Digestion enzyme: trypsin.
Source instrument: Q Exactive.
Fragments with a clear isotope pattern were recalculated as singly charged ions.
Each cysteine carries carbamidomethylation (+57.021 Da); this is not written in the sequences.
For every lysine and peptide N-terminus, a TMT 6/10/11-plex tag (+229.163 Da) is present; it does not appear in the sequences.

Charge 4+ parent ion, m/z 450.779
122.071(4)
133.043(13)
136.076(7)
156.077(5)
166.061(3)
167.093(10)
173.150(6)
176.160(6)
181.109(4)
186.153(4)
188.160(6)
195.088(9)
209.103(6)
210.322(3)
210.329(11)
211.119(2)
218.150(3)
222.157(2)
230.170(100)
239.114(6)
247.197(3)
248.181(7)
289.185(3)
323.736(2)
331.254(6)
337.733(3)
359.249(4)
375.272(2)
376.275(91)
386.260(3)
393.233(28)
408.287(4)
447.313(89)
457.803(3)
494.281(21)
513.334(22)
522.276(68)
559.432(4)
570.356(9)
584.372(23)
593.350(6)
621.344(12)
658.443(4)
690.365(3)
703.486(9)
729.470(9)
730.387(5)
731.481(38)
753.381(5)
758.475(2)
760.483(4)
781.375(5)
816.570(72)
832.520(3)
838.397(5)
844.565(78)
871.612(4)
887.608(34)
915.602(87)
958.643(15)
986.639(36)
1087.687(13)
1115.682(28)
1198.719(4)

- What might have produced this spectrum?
  KSGLAAETHAK (high, 99%)

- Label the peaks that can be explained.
  230.170 → whole tag
376.275 → y1
447.313 → y2
915.602 → b5
844.565 → b4
816.570 → a4
731.481 → b3
986.639 → b6
887.608 → a5
1115.682 → b7
584.372 → y3
958.643 → a6
1087.687 → a7
703.486 → a3
239.114 → int. TH
209.103 → int. HA
181.109 → int. HA-CO
1198.719 → b8-H2O
559.432 → a1
359.249 → y1-NH3
337.733 → b2++
211.119 → int. TH-CO

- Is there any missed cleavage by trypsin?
  Missed after K1; count 1.

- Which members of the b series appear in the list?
  b2, b3, b4, b5, b6 and b7.